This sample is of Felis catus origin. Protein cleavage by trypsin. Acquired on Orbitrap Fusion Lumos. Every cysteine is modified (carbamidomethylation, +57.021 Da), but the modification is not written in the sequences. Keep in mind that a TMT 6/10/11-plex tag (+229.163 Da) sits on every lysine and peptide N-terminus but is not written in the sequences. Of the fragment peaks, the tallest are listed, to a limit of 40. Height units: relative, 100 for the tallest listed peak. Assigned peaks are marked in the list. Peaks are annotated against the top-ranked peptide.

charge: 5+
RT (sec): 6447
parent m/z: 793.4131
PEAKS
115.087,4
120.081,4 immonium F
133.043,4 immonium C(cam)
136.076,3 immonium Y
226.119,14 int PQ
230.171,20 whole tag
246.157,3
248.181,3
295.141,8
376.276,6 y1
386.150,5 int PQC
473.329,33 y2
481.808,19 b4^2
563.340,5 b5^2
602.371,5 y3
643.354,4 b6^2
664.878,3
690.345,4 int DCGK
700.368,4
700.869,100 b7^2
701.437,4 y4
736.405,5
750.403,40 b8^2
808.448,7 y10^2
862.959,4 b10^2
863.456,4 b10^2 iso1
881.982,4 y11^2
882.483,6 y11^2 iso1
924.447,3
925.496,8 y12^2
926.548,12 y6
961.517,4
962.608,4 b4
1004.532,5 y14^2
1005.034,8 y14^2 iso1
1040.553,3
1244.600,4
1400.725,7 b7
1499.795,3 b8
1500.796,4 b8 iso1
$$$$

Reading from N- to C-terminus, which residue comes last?
K = lysine.

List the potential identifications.
KLFDYCDVPQCASASFDCGKPQVEPK
Confidence: 99%
Could also be: none close